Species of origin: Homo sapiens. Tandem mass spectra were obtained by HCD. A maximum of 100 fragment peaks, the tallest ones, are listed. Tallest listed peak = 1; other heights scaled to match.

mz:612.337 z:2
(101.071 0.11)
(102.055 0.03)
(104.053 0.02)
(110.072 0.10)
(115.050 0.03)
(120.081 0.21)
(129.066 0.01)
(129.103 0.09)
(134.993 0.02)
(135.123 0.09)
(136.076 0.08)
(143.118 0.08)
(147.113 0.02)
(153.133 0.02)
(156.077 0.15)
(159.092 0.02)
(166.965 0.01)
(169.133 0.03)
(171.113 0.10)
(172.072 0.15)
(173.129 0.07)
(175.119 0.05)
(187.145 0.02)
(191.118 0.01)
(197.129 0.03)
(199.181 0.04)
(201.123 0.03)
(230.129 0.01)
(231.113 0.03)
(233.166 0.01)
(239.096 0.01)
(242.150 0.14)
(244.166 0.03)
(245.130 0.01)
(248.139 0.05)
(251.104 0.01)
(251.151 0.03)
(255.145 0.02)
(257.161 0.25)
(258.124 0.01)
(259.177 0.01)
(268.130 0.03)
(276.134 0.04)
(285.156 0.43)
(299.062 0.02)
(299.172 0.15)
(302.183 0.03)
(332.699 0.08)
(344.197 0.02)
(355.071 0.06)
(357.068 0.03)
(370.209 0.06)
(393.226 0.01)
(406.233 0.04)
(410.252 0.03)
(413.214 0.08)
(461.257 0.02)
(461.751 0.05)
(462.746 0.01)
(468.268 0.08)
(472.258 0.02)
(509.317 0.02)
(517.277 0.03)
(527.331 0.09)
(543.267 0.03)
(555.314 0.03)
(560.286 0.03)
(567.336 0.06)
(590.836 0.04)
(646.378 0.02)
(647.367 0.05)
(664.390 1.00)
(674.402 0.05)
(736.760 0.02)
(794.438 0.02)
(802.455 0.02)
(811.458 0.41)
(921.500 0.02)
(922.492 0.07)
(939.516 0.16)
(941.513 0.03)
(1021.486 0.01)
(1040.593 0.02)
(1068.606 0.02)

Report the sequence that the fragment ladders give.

At charge 2+, a precursor m/z of 612.337 gives a neutral mass of 1222.659 Da.

y fragments, read from the C-terminus, starting with one water and one proton (19.018):
y1 156.077: +137.059 = H
y2 255.145: +99.068 = V
y4 468.268: +213.123 = a gap that fits G + R, or N + V (order open)
y5 567.336: +99.068 = V
y6 664.390: +97.054 = P
y7 811.458: +147.068 = F
y8 939.516: +128.058 = Q
Step from the final y ion to the whole peptide (MH+): 284.15 = a gap that fits Q + R (order open)

With a proton (1.007) as the starting point, the b ladder from the N-terminus reads:
b? 115.050: +114.043 = possibly N, or G + G
b? 172.072: +57.022 = G
b? 285.156: +113.084 = L/I
b? 413.214: +128.058 = Q
b? 560.286: +147.072 = F

Partial sequence: <114.043>GLQFPV<213.123>VH. L is written for L/I.

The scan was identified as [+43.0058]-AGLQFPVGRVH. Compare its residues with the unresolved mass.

- [+43.0058]-A: calculated 114.043, observed 114.043
- GR: calculated 213.123, observed 213.123
The peptide's calculated mass is 1222.657 Da.

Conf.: near certain
Marked peaks:
mz,ion
101.07,Q immonium
110.07,H immonium
115.05,b1
120.08,F immonium
143.12,int. GL-28
156.08,y1
169.13,int. PV-28
171.11,int. GL
172.07,b2
197.13,int. PV
242.15,int. LQ
245.13,int. FP
248.14,int. QF-28
255.15,y2
257.16,a3
276.13,int. QF
285.16,b3
299.17,int. GLQ
332.70,y6^2+
344.20,int. FPV
406.23,y7^2+
410.25,int. PVGR
413.21,b4
461.75,y8-17^2+
468.27,y4
472.26,int. QFPV
509.32,int. PVGRV
555.31,y10^2+
560.29,b5
567.34,y5
647.37,y6-17
664.39,y6
794.44,y7-17
811.46,y7
922.49,y8-17
939.52,y8